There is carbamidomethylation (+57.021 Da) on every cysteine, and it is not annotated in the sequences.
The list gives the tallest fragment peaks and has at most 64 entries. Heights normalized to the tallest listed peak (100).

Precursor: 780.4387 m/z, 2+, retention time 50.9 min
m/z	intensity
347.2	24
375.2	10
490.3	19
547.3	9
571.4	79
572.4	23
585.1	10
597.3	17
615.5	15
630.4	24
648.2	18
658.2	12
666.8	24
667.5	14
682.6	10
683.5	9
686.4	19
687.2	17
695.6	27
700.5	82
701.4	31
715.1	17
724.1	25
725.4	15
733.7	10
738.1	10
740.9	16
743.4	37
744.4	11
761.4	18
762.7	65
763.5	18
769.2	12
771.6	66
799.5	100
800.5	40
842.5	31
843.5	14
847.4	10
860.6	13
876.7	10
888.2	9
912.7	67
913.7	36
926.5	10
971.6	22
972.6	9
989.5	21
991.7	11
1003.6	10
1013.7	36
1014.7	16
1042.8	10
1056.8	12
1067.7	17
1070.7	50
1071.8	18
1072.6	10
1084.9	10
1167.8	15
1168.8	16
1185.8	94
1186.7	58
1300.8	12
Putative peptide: LGGFN[+0.9840]GTIVEPTILK
Estimated confidence: 99%
Chemical formula: C72H118N16O22
Theoretical neutral mass: 1558.8607 Da
Error: +1.4 ppm
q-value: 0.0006
Species: Bacillus subtilis
Measured neutral mass: 1558.863 Da
Peak annotations:
347.2	24	a4
375.2	10	b4
490.3	19	b5
547.3	9	b6
571.4	79	y5
572.4	23	y5 iso1
585.1	10	n/a
597.3	17	n/a
615.5	15	n/a
630.4	24	b7-H2O
648.2	18	b7
658.2	12	n/a
666.8	24	n/a
667.5	14	n/a
682.6	10	n/a
683.5	9	n/a
686.4	19	n/a
687.2	17	n/a
695.6	27	y13++
700.5	82	y6
701.4	31	y6 iso1
715.1	17	n/a
724.1	25	y14++
725.4	15	n/a
733.7	10	n/a
738.1	10	n/a
740.9	16	n/a
743.4	37	b8-H2O
744.4	11	n/a
761.4	18	b8
762.7	65	n/a
763.5	18	n/a
769.2	12	n/a
771.6	66	parent-H2O++
799.5	100	y7
800.5	40	y7 iso1
842.5	31	b9-H2O
843.5	14	b9-H2O iso1
847.4	10	n/a
860.6	13	b9
876.7	10	n/a
888.2	9	n/a
912.7	67	y8
913.7	36	y8 iso1
926.5	10	n/a
971.6	22	b10-H2O
972.6	9	b10-H2O iso1
989.5	21	b10
991.7	11	n/a
1003.6	10	n/a
1013.7	36	y9
1014.7	16	y9 iso1
1042.8	10	n/a
1056.8	12	n/a
1067.7	17	n/a
1070.7	50	y10
1071.8	18	y10 iso1
1072.6	10	n/a
1084.9	10	n/a
1167.8	15	n/a
1168.8	16	n/a
1185.8	94	y11
1186.7	58	y11 iso1
1300.8	12	b13

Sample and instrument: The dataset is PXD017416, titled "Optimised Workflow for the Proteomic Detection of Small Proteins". In terms of species, the sample is from Bacillus subtilis subsp. subtilis str. 168. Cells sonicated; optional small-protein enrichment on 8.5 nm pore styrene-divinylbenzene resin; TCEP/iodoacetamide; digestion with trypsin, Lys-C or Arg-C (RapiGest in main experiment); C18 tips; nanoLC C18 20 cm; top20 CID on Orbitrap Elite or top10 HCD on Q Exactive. Experimental condition: strain: 168 trp+; material: cells (intracellular proteins); extract: Lys-C digest; method: LTQ Orbitrap Elite, CID. Digestion of the proteins employed trypsin. Ions fragmented via CID. Fragment m/z values are accurate only to about 0.5.